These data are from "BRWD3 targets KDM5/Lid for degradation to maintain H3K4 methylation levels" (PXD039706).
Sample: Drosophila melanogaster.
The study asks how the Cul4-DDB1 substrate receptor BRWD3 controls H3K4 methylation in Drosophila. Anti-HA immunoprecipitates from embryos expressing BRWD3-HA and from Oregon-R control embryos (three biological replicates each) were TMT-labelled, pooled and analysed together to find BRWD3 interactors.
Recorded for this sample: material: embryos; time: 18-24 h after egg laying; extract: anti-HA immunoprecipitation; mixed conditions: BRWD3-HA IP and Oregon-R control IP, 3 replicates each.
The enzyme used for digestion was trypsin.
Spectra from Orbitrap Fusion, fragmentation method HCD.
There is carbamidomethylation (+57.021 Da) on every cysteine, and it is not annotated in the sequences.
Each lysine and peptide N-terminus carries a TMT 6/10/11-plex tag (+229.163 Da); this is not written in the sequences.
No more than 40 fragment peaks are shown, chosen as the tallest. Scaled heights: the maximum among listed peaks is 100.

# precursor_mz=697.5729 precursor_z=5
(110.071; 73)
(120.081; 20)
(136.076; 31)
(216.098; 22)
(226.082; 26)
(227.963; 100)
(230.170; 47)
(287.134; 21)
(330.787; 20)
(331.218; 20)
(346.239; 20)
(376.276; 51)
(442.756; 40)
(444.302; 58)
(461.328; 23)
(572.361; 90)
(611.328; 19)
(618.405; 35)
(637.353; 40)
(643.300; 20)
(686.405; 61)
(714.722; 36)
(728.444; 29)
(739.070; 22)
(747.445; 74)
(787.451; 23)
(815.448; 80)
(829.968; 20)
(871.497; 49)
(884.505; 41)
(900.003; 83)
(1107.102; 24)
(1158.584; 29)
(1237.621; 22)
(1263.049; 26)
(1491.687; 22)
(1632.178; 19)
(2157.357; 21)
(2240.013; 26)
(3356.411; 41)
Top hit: TLQNELDDLANTQGTADKNVHELEK
Confidence in the match: 0.90
Next best: nothing close
Mods: only the fixed ones
Elemental formula: C140[13C]12H250N37[15N]3O52
Theoretical neutral mass: 3482.8461 Da
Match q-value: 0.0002
Protein match: Myosin heavy chain, non-muscle (zip, Q99323)
Protein positions: 1592-1616
Measured neutral mass: 3482.828 Da
Residues whose order the peaks leave open: L6-D8, N11-Q13, T15-V20, L23-E24
Fragment ions:
110.071	immonium H
216.098	int(NT)
230.170	intact tag
287.134	int(ANT)
331.218	b1
376.276	y1
442.756	y5^2
444.302	b2
572.361	b3
618.405	y3
686.405	b4
714.722	y15^3
747.445	y4
787.451	a5
815.448	b5
871.497	y11^2
884.505	y5
900.003	y12^2
1107.102	y16^2
1158.584	b8